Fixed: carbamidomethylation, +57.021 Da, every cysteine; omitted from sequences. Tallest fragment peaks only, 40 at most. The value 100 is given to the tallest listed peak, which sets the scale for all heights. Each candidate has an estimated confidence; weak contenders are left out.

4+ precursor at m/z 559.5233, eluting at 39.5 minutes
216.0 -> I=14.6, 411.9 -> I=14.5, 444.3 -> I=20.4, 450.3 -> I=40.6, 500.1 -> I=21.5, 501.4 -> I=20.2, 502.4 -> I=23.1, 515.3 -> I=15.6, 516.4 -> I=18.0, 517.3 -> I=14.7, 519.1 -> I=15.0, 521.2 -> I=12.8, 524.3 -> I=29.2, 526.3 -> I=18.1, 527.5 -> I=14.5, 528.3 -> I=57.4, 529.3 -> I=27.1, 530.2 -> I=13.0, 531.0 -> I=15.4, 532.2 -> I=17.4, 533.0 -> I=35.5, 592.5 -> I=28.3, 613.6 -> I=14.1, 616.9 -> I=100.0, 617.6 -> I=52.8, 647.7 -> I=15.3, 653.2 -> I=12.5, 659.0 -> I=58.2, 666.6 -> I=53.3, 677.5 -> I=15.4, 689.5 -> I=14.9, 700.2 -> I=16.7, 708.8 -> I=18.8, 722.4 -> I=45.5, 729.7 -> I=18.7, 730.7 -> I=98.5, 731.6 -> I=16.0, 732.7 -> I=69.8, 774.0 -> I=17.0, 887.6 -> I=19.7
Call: TCSIINSQVFSACHNKVNR
How sure: high, 90%
Calculated monoisotopic mass: 2234.0685 Da | Share of listed intensity explained: 36% | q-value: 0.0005
Ions assigned: y10³⁺ = 411.9, b9²⁺ = 502.4, y4 = 516.4, y10²⁺ or b16³⁺ = 616.9, y17³⁺ = 659.0, y11²⁺ = 666.6, b6 = 689.5, y12²⁺ = 730.7, y13²⁺ = 774.0, y15²⁺ = 887.6

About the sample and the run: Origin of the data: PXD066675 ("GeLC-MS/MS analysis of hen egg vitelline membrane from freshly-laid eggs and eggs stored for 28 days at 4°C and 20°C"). This sample is of Gallus gallus origin. Recorded for this sample: strain: Lohmann Tradition laying hens; material: egg vitelline membrane; time: 28 days storage; treatment: storage at 4 °C. For digestion, trypsin was used. Which instrument? LTQ Orbitrap Velos. MS2 resolution: low (0.5 m/z tolerance).